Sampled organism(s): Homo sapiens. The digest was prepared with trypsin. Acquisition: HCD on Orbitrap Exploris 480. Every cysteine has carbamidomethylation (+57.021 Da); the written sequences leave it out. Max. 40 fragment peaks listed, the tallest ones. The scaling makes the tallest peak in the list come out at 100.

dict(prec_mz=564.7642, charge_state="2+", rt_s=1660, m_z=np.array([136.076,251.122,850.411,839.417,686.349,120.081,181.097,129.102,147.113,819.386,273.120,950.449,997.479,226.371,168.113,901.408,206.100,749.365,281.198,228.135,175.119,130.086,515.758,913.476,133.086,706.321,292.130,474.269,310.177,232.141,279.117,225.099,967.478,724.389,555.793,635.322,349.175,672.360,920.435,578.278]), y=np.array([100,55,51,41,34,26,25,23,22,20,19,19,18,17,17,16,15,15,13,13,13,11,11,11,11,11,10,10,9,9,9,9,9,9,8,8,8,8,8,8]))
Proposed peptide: MFTNNTCLK [near certain]
Share of listed intensity explained: 32%
Bonds covered: 5 of 8
Protein: E3 ubiquitin-protein ligase HECW2 (HECW2, Q9P2P5)
Residues: 943-951
Organism: Homo sapiens
Neutral mass: 1127.514 Da
Assignments: 251.122 (a2), 850.411 (y7), 120.081 (Imm-F), 129.102 (y1-H2O), 147.113 (y1), 997.479 (y8), 749.365 (y6), 130.086 (y1-NH3), 279.117 (b2), 635.322 (y5)